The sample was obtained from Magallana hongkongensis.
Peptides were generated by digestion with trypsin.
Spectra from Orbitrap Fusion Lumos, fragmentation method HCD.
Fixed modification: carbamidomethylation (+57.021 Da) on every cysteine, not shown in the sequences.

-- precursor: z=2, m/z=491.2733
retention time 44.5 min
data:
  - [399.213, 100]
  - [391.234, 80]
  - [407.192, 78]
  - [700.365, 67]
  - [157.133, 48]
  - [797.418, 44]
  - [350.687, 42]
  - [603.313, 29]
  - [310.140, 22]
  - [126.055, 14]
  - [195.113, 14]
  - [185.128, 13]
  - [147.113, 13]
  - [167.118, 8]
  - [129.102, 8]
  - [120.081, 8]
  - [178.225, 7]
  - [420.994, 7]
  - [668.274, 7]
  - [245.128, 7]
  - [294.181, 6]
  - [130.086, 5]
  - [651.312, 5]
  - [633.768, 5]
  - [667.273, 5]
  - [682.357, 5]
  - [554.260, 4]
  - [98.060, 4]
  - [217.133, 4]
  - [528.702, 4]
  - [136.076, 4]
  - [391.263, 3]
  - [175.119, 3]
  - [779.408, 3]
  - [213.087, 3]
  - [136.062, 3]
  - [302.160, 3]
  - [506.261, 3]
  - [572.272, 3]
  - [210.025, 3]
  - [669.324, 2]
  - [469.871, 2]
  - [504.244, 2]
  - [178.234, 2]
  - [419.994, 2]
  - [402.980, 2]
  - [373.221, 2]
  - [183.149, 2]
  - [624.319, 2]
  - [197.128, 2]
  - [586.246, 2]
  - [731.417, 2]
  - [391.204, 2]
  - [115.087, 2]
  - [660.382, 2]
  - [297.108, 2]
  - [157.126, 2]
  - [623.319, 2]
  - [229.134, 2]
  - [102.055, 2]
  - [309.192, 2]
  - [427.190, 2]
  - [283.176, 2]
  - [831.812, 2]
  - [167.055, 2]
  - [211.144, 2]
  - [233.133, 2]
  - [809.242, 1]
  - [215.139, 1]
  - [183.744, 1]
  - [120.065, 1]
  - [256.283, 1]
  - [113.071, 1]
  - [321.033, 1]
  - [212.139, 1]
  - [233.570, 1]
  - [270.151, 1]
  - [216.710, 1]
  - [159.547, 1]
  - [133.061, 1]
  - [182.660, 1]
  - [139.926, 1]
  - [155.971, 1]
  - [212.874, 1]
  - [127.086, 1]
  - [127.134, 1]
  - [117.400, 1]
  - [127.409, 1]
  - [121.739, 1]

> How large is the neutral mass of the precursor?
It is 980.532 Da, since (m/z − 1.00728) × 2 gives that value.

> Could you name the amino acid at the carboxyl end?
Lysine, K.

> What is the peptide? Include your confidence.
AIPPPDPFK, almost certain, 99%

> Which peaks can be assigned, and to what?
{"147.113": "y1", "294.181": "y2", "391.234": "y3", "506.261": "y4", "603.313": "y5", "302.160": "y5++", "700.365": "y6", "350.687": "y6++", "797.418": "y7", "399.213": "y7++", "185.128": "b2", "129.102": "y1-H2O", "130.086": "y1-NH3", "373.221": "y3-H2O", "682.357": "y6-H2O", "779.408": "y7-H2O", "167.118": "b2-H2O", "157.133": "a2", "183.149": "internal-IP-CO", "195.113": "internal-PP", "211.144": "internal-IP", "213.087": "internal-PD", "217.133": "internal-PF-CO", "245.128": "internal-PF", "310.140": "internal-PPD", "407.192": "internal-PPPD", "504.244": "internal-PPPDP", "554.260": "internal-PPDPF", "651.312": "internal-PPPDPF", "120.081": "immonium F"}

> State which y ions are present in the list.
y1, y2, y3, y4, y5, y6 and y7.

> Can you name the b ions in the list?
b2.

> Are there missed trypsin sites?
No missed cleavages.